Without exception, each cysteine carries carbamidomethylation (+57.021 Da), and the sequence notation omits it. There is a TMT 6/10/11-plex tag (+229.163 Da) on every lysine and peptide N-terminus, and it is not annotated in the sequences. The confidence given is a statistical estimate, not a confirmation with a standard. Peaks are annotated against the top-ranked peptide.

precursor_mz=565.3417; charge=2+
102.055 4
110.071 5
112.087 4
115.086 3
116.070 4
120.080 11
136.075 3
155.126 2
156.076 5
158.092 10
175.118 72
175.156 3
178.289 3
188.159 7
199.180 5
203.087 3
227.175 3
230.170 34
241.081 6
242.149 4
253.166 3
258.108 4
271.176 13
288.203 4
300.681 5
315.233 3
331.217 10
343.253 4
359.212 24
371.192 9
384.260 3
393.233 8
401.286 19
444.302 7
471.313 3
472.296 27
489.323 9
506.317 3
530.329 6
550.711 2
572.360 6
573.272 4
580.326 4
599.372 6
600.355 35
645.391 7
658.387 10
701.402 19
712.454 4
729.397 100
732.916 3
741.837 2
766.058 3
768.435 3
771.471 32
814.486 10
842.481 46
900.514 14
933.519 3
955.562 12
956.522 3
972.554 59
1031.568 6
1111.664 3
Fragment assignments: {"175.118": "y1 +R", "288.203": "y2 +L", "401.286": "y3 +L", "530.329": "y4 +E", "658.387": "y5 +Q", "771.471": "y6 +L", "359.212": "b1 +E", "472.296": "b2 +L", "600.355": "b3 +Q", "729.397": "b4 +E", "842.481": "b5 +L", "955.562": "b6 +L", "158.092": "y1-NH3", "271.176": "y2-NH3", "384.260": "y3-NH3", "331.217": "a1", "444.302": "a2", "572.360": "a3", "701.402": "a4", "814.486": "a5", "199.180": "LL-CO internal", "227.175": "LL internal", "242.149": "LQ internal", "258.108": "QE internal", "371.192": "LQE internal", "102.055": "imm. E", "112.087": "imm. R-NH3", "230.170": "intact tag"}
Suggested sequence: ELQELLR (0.99)
Mods: only the fixed ones
Monoisotopic mass: 1128.6706 Da
Error: -1.5 ppm
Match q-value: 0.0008
Organism: Mus musculus

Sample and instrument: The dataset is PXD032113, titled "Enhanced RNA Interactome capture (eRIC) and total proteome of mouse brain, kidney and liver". Organism of origin: Mus musculus. The protein sample was treated with trypsin for digestion. MS/MS acquired on Orbitrap Fusion Lumos.